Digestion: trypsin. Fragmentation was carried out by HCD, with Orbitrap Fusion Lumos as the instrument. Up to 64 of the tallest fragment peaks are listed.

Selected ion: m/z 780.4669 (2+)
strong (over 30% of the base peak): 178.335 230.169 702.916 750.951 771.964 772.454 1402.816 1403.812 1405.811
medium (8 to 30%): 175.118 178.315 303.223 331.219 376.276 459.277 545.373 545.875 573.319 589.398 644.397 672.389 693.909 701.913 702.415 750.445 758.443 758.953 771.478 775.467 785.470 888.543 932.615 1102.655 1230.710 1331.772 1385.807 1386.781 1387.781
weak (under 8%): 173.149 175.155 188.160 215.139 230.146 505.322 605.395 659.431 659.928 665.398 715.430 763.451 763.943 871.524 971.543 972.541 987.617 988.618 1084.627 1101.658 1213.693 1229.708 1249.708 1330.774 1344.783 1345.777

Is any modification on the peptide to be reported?
Yes. On the peptide: a TMT 6/10/11-plex tag on the N-terminus and a TMT 6/10/11-plex tag on K8.

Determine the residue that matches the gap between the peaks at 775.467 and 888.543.
They sit 113.076 apart, and that matches leucine or isoleucine (L/I) (residue mass 113.084).

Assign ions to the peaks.
| m/z | ion |
|---|---|
| 175.118 | y(1) |
| 589.398 | y(3) |
| 775.467 | y(5) |
| 888.543 | y(6) |
| 987.617 | y(7) |
| 1101.658 | y(8) |
| 1229.708 | y(9) |
| 331.219 | b(1) |
| 459.277 | b(2) |
| 573.319 | b(3) |
| 672.389 | b(4) |
| 785.470 | b(5) |
| 971.543 | b(7) |
| 1385.807 | b(9) |
| 758.443 | y(5)-NH3 |
| 871.524 | y(6)-NH3 |
| 1084.627 | y(8)-NH3 |
| 303.223 | a(1) |
| 644.397 | a(4) |
| 771.964 | parent-NH3^2 |
| 230.169 | cleaved tag |
| 972.541 | b(7) M+1 |
| 988.618 | y(7) M+1 |

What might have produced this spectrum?
[TMT6plex]-TQNVLGEK[TMT6plex]GR, 0.99

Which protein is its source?
Small ribosomal subunit protein uS3 (RPS3, P23396), residues 55 to 64.